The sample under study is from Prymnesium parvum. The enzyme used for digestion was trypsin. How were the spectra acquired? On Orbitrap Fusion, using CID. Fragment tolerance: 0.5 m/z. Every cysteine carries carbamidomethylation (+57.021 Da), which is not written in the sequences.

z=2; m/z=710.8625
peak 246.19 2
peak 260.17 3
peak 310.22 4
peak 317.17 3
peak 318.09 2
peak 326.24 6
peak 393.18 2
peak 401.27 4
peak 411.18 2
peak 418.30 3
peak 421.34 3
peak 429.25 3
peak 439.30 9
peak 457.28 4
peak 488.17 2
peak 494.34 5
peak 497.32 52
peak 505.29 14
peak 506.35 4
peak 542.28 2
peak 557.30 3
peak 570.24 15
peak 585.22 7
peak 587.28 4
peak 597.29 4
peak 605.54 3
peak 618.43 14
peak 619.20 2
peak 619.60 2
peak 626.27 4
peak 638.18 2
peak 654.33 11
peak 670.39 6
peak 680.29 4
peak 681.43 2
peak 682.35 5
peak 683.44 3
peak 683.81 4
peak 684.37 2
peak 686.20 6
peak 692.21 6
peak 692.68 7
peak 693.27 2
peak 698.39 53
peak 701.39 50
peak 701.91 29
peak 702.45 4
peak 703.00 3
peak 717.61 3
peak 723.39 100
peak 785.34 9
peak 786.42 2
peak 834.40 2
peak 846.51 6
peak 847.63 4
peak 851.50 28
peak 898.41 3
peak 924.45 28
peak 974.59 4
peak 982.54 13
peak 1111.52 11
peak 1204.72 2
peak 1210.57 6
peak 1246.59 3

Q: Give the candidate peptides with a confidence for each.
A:
#1 LPVEMQPEPPGAR - high, 99%

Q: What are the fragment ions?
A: 246.19 = y2, 497.32 = y5, 626.27 = y6, 723.39 = y7, 851.50 = y8, 982.54 = y9, 1111.52 = y10, 1210.57 = y11, 654.33 = y12^2+, 310.22 = b3, 439.30 = b4, 570.24 = b5, 698.39 = b6, 924.45 = b8, 1246.59 = b12, 834.40 = y8-NH3, 421.34 = b4-H2O, 680.29 = b6-H2O, 542.28 = a5, 670.39 = a6, 701.39 = parent-H2O^2+

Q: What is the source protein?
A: Translation initiation factor 5A C-terminal domain-containing protein (AB1Y20_016830, A0AB34IC86), residues 159 to 171.

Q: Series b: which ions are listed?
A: b3, b4, b5, b6, b8 and b12.

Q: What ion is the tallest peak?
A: Peak at m/z 723.39, assigned y7: the last 7 residues (PEPPGAR), charge 1+.

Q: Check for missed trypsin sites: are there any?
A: No.